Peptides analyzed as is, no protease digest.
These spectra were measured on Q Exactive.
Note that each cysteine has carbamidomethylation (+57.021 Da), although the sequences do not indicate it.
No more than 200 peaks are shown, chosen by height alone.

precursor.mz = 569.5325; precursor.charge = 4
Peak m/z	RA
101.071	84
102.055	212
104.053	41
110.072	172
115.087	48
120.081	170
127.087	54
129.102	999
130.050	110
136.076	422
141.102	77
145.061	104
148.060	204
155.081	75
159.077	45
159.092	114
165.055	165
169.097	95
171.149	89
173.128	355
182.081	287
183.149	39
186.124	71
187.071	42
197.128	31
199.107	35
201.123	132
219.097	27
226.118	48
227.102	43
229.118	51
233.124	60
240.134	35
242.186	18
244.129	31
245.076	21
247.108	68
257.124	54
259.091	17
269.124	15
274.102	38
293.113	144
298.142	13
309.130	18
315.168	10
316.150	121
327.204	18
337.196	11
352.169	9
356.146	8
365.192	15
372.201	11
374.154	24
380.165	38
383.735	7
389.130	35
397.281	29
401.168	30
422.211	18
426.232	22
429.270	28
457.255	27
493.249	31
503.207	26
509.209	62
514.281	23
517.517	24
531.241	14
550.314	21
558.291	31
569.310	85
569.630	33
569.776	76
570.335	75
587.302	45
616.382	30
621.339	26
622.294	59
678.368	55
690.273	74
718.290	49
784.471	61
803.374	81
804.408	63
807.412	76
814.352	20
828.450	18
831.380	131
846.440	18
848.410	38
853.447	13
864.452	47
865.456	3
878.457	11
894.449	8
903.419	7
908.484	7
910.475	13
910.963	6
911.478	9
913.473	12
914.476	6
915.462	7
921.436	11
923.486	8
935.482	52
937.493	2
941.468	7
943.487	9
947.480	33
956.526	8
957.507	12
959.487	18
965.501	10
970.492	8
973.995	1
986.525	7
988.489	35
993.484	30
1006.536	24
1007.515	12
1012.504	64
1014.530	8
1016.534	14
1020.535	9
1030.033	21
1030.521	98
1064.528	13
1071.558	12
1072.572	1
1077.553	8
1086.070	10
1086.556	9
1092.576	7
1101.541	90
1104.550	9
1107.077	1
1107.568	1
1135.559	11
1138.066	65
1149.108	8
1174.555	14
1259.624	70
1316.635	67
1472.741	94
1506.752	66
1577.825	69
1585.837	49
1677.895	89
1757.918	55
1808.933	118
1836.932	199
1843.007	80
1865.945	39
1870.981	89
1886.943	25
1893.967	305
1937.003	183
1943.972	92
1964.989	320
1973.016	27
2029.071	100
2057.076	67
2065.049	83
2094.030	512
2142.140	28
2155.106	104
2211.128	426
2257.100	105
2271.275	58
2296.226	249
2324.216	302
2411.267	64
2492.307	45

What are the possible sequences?
SGEDKSNIKAAWGKIGGHGAEY [firm, 99%]

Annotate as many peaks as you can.
102.055 Imm-E, 110.072 Imm-H, 136.076 Imm-Y, 145.061 b2, 159.092 Imm-W, 182.081 y1, 274.102 b3, 293.113 y2-H2O, 309.130 int(GGHG), 315.168 int(SNI), 365.192 int(IGGH), 372.201 int(WGK), 389.130 b4, 457.255 int(KAAW), 690.273 y7, 718.290 b7, 803.374 y8, 814.352 b8-NH3, 831.380 b8, 935.482 y18-NH3(2+), 941.468 b9-H2O, 947.480 b19(2+), 959.487 b9, 970.492 y10-H2O, 973.995 b20-H2O(2+), 988.489 y10, 1012.504 b10-H2O, 1030.521 b10, 1101.541 b11, 1174.555 y11, 1316.635 y13, 1472.741 b14, 1585.837 b15, 1808.933 a18, 1836.932 b18, 1893.967 b19, 1937.003 a20, 1964.989 b20, 2094.030 b21

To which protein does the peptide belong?
Hemoglobin subunit alpha (Hba, P01942), residues 4 to 25 (shared; other genes: 5).

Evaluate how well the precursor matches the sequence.
Computed m/z 569.5330, giving -0.9 ppm error.

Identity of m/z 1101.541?
Peak at m/z 1101.541, assigned b11: the first 11 residues (SGEDKSNIKAA), charge 1+.

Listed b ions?
b2, b3, b4, b7, b8, b9, b10, b11, b14, b15, b18, b19, b20 and b21.